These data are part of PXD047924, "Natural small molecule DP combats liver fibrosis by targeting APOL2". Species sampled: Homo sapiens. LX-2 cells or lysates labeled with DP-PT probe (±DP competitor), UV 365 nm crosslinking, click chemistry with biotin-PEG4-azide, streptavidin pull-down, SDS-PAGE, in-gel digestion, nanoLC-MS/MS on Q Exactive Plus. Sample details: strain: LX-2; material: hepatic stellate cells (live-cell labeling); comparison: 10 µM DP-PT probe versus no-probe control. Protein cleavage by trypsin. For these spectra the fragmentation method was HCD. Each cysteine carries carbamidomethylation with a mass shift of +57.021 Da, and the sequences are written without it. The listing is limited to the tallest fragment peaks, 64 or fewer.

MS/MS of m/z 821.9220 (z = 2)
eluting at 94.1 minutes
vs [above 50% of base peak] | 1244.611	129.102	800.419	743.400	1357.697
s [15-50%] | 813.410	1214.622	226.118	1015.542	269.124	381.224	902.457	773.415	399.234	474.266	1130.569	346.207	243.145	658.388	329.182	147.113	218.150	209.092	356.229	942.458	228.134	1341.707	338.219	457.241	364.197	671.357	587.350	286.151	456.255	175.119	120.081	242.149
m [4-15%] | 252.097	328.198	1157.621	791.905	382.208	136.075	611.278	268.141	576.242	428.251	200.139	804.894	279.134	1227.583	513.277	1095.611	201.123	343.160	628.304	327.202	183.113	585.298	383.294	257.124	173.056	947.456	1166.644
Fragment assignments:
147.11 → y1
218.15 → y2
346.21 → y3
474.27 → y4
587.35 → y5
658.39 → y6
773.42 → y7
902.46 → y8
1015.54 → y9
1130.57 → y10
1244.61 → y11
1357.70 → y12
743.40 → y13 2+
286.15 → b2
399.23 → b3
513.28 → b4
628.30 → b5
585.30 → b10 2+
129.10 → y1-H2O
200.14 → y2-H2O
201.12 → y2-NH3
328.20 → y3-H2O
329.18 → y3-NH3
456.26 → y4-H2O
457.24 → y4-NH3
1227.58 → y11-NH3
268.14 → b2-H2O
269.12 → b2-NH3
381.22 → b3-H2O
382.21 → b3-NH3
611.28 → b5-NH3
813.41 → parent-NH3 2+
228.13 → internal-LN
242.15 → internal-LQ
257.12 → internal-QQ
343.16 → internal-LND
356.23 → internal-KLN
Call: (carb)-NKLNDLEDALQQAK - high, 90%
PTMs: carbamylation on the N-terminus
Chemical formula: C68H115N21O26
Mass error: -1.7 ppm
Explained intensity: 68%
Protein: Keratin, type II cytoskeletal 1 (KRT1, P04264)
Position in protein: 442-455
Organism: Homo sapiens
Precursor neutral mass: 1641.829 Da
Order not shown by the fragments: none